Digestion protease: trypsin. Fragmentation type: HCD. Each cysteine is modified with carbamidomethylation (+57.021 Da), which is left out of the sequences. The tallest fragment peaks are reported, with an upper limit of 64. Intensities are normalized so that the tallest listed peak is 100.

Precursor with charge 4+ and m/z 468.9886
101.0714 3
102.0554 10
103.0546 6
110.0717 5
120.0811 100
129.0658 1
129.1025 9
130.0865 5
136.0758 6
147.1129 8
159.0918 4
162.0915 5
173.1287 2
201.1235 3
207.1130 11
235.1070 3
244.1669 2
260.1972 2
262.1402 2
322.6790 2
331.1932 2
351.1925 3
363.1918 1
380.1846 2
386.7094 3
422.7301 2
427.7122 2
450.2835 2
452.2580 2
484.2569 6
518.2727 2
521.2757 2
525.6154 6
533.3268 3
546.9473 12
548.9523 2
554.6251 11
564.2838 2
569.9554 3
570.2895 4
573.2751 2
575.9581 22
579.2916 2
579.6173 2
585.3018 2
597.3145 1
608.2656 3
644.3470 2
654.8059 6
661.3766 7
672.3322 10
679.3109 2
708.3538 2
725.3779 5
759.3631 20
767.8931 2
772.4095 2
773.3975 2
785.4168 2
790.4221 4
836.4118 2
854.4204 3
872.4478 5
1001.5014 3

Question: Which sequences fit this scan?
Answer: FSSLRAEDIEQM(+15.99)RFK, probability 0.99

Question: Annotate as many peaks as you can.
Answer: imm Q 101.0714; imm E 102.0554; imm F 120.0811; y(1)-H2O 129.1025; y(1)-NH3 130.0865; y(1) 147.1129; int SL-CO 173.1287; int SL 201.1235; a(2) 207.1130; b(2) 235.1070; b(6)-H2O 2+ 322.6790; y(5)-CH4SO 2+ 331.1932; y(5) 2+ 363.1918; y(6) 2+ 427.7122; y(3) 450.2835; y(7)-CH4SO 2+ 452.2580; y(7) 2+ 484.2569; y(13) 3+ 546.9473; y(14) 3+ 575.9581; y(4) 597.3145; b(6)-H2O 644.3470; y(5)-CH4SO 661.3766; y(5)-NH3 708.3538; y(5) 725.3779; y(12)-NH3 2+ 767.8931; b(7)-H2O 773.3975; y(6)-CH4SO 790.4221; y(6)-H2O 836.4118; y(6) 854.4204; b(9)-H2O 1001.5014

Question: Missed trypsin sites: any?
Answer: Cleavage did not occur after R5 and R13; the total is 2.

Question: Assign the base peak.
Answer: The ion imm F accounts for m/z 120.0811: the immonium ion of phenylalanine.

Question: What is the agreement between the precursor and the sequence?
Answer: The calculated value is m/z 468.9873, and the resulting error is +2.8 ppm.